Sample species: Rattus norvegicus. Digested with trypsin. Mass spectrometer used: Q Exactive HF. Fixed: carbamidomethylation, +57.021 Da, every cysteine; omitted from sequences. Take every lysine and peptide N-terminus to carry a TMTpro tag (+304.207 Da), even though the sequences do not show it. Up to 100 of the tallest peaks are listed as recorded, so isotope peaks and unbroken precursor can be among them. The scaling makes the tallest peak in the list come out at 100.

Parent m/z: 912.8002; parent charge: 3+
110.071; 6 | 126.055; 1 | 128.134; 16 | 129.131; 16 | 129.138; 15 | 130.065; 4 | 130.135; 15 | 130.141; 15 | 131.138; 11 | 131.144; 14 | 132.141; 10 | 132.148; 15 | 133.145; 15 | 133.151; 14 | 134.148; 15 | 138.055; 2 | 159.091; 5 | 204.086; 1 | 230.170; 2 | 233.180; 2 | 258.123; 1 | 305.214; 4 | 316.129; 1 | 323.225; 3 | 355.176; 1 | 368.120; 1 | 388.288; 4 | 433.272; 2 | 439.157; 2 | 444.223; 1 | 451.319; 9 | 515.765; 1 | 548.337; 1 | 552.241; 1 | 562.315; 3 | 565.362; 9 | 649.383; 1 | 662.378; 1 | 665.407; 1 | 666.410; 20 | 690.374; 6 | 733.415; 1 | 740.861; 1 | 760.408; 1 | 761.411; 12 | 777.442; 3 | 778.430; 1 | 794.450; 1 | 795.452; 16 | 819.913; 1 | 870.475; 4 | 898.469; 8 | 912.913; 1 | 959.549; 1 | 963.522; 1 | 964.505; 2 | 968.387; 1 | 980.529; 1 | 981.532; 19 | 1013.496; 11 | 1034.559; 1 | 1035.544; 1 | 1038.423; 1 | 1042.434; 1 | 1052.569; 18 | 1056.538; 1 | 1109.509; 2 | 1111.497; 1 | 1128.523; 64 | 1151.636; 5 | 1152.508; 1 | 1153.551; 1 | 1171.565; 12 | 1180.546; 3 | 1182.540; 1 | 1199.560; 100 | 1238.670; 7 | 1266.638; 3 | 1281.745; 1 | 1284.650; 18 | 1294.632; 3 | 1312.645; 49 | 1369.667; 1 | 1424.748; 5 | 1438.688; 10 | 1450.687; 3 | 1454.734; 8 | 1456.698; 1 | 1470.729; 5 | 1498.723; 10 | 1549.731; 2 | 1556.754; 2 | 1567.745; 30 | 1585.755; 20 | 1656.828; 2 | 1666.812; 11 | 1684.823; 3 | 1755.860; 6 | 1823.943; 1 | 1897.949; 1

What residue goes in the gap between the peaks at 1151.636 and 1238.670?
The observed gap, 87.034, agrees with the residue mass of serine (S), 87.032.

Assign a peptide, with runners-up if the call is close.
QEQAHDDAIWSVAWETNK [99%]

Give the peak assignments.
immonium H 110.071; reporter ion 128.134; reporter ion 129.131; reporter ion 129.138; reporter ion 130.135; reporter ion 130.141; reporter ion 131.138; reporter ion 131.144; reporter ion 132.141; reporter ion 132.148; reporter ion 133.145; reporter ion 133.151; reporter ion 134.148; immonium W 159.091; internal AW 258.123; whole tag 305.214; internal WE 316.129; internal HDD 368.120; b1 433.272; internal AHDD 439.157; internal WSVA 444.223; y1 451.319; y2-NH3 548.337; b2 562.315; y2 565.362; y3-NH3 649.383; a3 662.378; y3 666.410; b3 690.374; a4 733.415; b10-H2O 2+ 740.861; y10-H2O 2+ 760.408; b4 761.411; y4-H2O 777.442; y4-NH3 778.430; y4 795.452; a5 870.475; b5 898.469; y5-H2O 963.522; y5-NH3 964.505; y5 981.532; b6 1013.496; y6-H2O 1034.559; y6-NH3 1035.544; y6 1052.569; b7-NH3 1111.497; b7 1128.523; y7 1151.636; a8 1171.565; b8-NH3 1182.540; b8 1199.560; y8 1238.670; a9 1284.650; b9-H2O 1294.632; b9 1312.645; y9 1424.748; a10 1470.729; b10 1498.723; b11-H2O 1567.745; b11 1585.755; a12 1656.828; b12-H2O 1666.812; b12 1684.823; b13 1755.860

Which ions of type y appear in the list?
y1, y2, y3, y4, y5, y6, y7, y8 and y9.

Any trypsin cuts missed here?
There are none.

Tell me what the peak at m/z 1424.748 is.
Peak m/z 1424.748 -> y9: the last 9 residues (WSVAWETNK), charge 1+.